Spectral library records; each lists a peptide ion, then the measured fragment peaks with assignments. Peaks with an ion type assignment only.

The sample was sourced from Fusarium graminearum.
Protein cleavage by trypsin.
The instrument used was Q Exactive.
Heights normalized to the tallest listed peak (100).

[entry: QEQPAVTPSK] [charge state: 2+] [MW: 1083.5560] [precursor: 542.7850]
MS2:
	84.045;47.9 imm E-H2O
	84.082;28.7 imm K-NH3
	101.072;67.3 a1
	102.056;10.1 imm E
	129.103;47.1 y1-H2O
	130.087;18.5 y1-NH3
	141.103;5.4 internal PA-CO
	147.113;36.6 y1
	157.098;5.2 internal PS-CO
	169.098;16.6 internal PA
	171.113;6.1 internal AV
	185.092;7.9 internal PS
	216.134;7.1 y2-H2O
	230.114;21.1 a2
	234.145;24.7 y2
	240.098;37.6 b2-H2O
	241.082;36.9 b2-NH3
	258.109;35.4 b2
	268.166;13.3 internal PAV
	313.188;9.9 y3-H2O
	331.199;100.0 y3
	350.206;22.7 y7^2
	368.158;29.9 b3-H2O
	369.141;29.7 b3-NH3
	369.212;13.5 internal PAVT
	386.168;12.3 b3
	405.231;8.0 y8-H2O^2
	432.247;52.3 y4
	466.194;8.2 b4-NH3
	531.317;11.8 y5
	533.783;34.0 precursor-H2O^2
	536.245;8.7 b5-H2O
	602.355;16.3 y6
	635.316;11.5 b6-H2O
	699.406;82.9 y7
	736.367;8.3 b7-H2O
	809.453;6.1 y8-H2O
	810.439;16.0 y8-NH3
Reliability: high

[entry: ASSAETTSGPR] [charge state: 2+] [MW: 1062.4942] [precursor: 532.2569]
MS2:
	74.061;4.0 imm T
	84.045;7.9 imm E-H2O
	102.056;11.0 imm E
	131.082;56.5 a2
	141.066;13.0 b2-H2O
	147.077;3.5 internal SS-CO
	157.061;8.1 internal SS-H2O
	159.077;53.4 b2
	173.093;3.9 internal AE-CO
	175.072;5.6 internal SS
	175.119;6.8 y1
	183.077;10.1 internal AE-H2O
	201.088;10.4 internal AE
	228.099;44.6 b3-H2O
	246.109;9.3 b3
	255.146;7.5 y2-NH3
	270.109;16.9 internal SAE-H2O
	272.173;5.1 y2
	288.120;7.0 internal SAE
	299.136;14.2 b4-H2O
	312.168;6.2 y3-NH3
	317.146;3.4 b4
	329.194;19.4 y3
	399.200;3.6 y4-NH3
	400.701;4.4 y8-H2O^2
	416.226;27.0 y4
	444.216;13.2 y9-H2O^2
	517.275;39.6 y5
	601.301;3.3 y6-NH3
	618.323;100.0 y6
	729.356;12.9 y7-H2O
	747.366;89.9 y7
	800.392;3.8 y8-H2O
	818.403;43.2 y8
	887.423;4.8 y9-H2O
	905.437;42.3 y9
	992.467;4.4 y10
Reliability: high

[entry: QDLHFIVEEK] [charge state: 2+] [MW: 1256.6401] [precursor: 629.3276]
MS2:
	101.072;18.4 a1
	102.056;37.8 imm E
	110.072;94.5 imm H
	120.081;60.4 imm F
	129.103;100.0 y1-H2O
	130.087;55.7 y1-NH3
	147.113;92.2 y1
	216.099;15.6 a2
	226.083;26.3 b2-H2O
	244.094;32.6 b2
	258.145;50.7 y2-H2O
	276.156;35.4 y2
	339.168;11.4 b3-H2O
	357.177;12.6 b3
	387.188;25.1 y3-H2O
	398.219;13.4 internal LHF
	405.202;22.8 y3
	451.243;17.4 y7^2
	476.228;16.3 b4-H2O
	477.211;33.7 b4-NH3
	504.268;25.9 y4
	617.350;15.0 y5
	620.320;23.7 precursor-H2O^2
	620.819;50.5 precursor-NH3^2
	623.293;15.4 b5-H2O
	624.284;37.4 b5-NH3
	641.308;27.5 b5
	737.364;28.7 b6-NH3
	764.423;31.8 y6
	901.477;17.9 y7
Reliability: high